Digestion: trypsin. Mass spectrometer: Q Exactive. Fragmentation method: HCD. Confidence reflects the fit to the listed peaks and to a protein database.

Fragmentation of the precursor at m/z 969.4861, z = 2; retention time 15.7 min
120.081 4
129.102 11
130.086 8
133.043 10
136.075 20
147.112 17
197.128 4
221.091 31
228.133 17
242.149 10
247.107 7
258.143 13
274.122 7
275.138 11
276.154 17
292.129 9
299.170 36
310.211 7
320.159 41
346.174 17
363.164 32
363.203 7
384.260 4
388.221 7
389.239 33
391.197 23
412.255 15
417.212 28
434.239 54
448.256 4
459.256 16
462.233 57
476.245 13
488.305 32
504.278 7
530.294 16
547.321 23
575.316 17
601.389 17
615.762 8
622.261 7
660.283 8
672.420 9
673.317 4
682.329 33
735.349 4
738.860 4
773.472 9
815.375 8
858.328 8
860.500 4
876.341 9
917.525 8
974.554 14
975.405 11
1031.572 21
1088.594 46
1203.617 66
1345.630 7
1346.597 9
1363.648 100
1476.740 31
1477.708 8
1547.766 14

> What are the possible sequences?
YGVAAIC[Carbamidomethyl]N[Deamidated]GGGGSTALVLEK, very high, 99%

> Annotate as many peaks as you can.
147.112 y1
276.154 y2
389.239 y3
488.305 y4
601.389 y5
672.420 y6
773.472 y7
860.500 y8
917.525 y9
974.554 y10
1031.572 y11
1088.594 y12
1203.617 y13
1363.648 y14
682.329 y14 2+
1476.740 y15
1547.766 y16
221.091 b2
320.159 b3
391.197 b4
462.233 b5
575.316 b6
735.349 b7
129.102 y1-H2O
130.086 y1-NH3
258.143 y2-H2O
1345.630 y14-H2O
673.317 y14-H2O 2+
363.203 a4
434.239 a5
547.321 a6
228.133 GVA internal
242.149 VAA internal
274.122 IC[Carbamidomethyl] internal
299.170 GVAA internal
133.043 imm C(cam)
136.075 imm Y

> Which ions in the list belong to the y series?
y1, y2, y3, y4, y5, y6, y7, y8, y9, y10, y11, y12, y13, y14, y15 and y16.